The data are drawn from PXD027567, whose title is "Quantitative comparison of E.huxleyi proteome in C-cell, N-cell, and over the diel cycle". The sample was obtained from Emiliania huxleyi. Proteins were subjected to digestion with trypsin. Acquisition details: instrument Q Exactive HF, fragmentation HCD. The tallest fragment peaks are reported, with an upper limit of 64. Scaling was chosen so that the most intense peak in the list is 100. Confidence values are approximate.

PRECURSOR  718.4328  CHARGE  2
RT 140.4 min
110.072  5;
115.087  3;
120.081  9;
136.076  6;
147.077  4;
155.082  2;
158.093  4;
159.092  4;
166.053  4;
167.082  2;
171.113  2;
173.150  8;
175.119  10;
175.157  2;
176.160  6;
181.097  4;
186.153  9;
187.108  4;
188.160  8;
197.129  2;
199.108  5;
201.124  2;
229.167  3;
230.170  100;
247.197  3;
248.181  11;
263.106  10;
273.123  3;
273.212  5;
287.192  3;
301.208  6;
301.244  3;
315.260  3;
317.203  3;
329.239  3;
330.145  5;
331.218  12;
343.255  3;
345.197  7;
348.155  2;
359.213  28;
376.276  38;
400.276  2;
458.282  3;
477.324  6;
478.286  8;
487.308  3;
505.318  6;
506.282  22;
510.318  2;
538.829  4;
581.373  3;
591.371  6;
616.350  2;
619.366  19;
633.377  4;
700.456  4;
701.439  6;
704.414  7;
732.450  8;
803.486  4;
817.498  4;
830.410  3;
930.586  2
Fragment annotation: y1 +K(+229.16) (376.276) | y2 +E (505.318) | y3 +Q (633.377) | y4 +A (704.414) | y5 +L (817.498) | y6 +L (930.586) | b1 +(+229.16)-E (359.213) | b2 +F (506.282) | b3 +L (619.366) | b4 +L (732.450) | b5 +A (803.486) | y2-H2O (487.308) | y3-NH3 (616.350) | a1 (331.218) | a2 (478.286) | a3 (591.371) | F immonium (120.081) | intact tag (230.170)
Leading candidate: (+229.16)-EFLLAQEK(+229.16) [0.99]
Modifications: a TMT 6/10/11-plex tag on the N-terminus and a TMT 6/10/11-plex tag on K8; Theoretical neutral mass: 1434.8488 Da; Intensity explained: 58%; Backbone bonds with an ion: 7 of 7; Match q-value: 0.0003; Observed mass: 1434.851 Da; Stretches of unproven order: none